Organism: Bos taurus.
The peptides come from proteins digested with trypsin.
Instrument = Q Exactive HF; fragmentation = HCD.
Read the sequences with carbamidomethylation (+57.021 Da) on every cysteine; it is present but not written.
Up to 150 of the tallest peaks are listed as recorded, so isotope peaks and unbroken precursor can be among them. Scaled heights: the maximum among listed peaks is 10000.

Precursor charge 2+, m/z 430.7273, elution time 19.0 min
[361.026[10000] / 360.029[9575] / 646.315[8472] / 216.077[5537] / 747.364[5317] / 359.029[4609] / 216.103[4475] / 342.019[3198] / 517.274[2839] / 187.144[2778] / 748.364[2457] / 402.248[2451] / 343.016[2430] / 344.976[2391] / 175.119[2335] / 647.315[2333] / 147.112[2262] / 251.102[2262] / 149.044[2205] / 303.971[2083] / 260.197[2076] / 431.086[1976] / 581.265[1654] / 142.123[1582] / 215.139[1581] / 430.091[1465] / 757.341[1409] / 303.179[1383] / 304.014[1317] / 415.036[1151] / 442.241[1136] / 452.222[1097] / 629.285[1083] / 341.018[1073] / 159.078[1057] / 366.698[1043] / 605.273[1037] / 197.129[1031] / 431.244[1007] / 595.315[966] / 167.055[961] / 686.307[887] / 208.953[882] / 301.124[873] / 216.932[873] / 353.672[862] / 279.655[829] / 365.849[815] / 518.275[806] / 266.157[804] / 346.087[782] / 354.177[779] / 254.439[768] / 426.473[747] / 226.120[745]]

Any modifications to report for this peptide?
No, none.

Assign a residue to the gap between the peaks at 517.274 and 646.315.
The residue matching the gap of 129.041 is glutamate (E), residue mass 129.043.

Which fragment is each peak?
y1 +R: 175.119
y2 +Q: 303.179
y3 +V: 402.248
y4 +D: 517.274
y5 +E: 646.315
y6 +T: 747.364
b2 +LT: 215.139
y5-NH3: 629.285
b2-H2O: 197.129
a2: 187.144
y4 13C: 518.275
y5 13C: 647.315
y6 13C: 748.364

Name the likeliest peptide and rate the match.
LTEDVQR - firm, 99%

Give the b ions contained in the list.
b2.

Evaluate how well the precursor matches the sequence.
Calculation gives m/z 430.7272, hence an error of +0.1 ppm.

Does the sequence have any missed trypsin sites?
No, none.